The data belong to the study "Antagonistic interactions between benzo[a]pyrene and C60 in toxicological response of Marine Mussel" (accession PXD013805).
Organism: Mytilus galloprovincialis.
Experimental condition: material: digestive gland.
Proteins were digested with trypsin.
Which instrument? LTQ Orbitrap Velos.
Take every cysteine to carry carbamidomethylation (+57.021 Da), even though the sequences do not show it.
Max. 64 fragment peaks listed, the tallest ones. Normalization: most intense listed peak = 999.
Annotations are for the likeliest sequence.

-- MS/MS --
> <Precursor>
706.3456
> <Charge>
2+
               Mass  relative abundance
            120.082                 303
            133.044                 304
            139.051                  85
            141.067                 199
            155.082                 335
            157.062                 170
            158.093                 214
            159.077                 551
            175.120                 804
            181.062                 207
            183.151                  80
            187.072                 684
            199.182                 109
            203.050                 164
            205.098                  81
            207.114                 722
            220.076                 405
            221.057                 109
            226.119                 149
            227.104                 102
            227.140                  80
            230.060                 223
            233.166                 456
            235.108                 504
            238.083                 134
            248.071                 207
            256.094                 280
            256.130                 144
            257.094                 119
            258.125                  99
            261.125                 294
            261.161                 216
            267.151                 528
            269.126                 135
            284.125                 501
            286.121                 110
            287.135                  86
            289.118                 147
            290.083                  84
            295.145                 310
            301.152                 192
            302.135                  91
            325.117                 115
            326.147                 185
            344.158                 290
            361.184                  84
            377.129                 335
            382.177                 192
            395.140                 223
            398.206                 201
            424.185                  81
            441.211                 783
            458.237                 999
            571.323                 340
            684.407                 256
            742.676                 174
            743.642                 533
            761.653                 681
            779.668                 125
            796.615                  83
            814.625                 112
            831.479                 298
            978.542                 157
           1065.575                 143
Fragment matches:
175.120	y1
361.184	y3
458.237	y4
571.323	y5
684.407	y6
831.479	y7
978.542	y8
1065.575	y9
187.072	b2
158.093	y1-NH3
287.135	y2-NH3
344.158	y3-NH3
441.211	y4-NH3
159.077	a2
284.125	internal-PGE
377.129	internal-CSF-H2O
382.177	internal-SFF
395.140	internal-CSF
120.082	imm. F
133.044	imm. C(cam)
Proposed sequence: GECSFFLLPGER
Probability: 99%
Modifications: only the fixed ones | Chemical formula: C63H94N16O19S | Calculated mass: 1410.6602 Da | Precursor error: +11.7 ppm | Bonds covered: 9 of 11